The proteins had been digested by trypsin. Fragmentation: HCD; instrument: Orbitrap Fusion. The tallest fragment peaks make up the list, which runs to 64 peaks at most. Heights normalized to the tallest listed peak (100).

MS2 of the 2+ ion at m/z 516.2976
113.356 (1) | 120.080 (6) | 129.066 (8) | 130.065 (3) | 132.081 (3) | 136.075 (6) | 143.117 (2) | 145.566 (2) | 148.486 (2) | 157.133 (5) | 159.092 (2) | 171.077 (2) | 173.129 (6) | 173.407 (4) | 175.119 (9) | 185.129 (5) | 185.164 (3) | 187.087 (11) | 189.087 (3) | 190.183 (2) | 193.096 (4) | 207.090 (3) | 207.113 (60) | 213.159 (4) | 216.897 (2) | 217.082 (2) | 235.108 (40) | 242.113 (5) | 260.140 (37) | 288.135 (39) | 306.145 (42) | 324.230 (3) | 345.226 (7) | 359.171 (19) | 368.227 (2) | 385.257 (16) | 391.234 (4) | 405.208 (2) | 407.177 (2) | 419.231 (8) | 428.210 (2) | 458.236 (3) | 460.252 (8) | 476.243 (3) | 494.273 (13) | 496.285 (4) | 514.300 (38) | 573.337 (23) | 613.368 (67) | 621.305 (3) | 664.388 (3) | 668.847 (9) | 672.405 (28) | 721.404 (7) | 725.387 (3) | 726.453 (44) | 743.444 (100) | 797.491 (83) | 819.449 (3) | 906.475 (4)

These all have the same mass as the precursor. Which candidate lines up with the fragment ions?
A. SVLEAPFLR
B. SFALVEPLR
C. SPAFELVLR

Final answer: B, SFALVEPLR. Compare the matched b and y ions: 1 for A, 9 for B and 1 for C.

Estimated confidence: secure, 99%
Fragment assignments:
797.49,y7
613.37,y5
207.11,a2
726.45,y6
306.15,b3
235.11,b2
288.14,b3-H2O
514.30,y4
385.26,y3
175.12,y1
419.23,b4
120.08,imm F
157.13,AL-CO internal
185.13,AL internal
391.23,a4
496.29,y4-H2O
213.16,LV internal
185.16,LV-CO internal
368.23,y3-NH3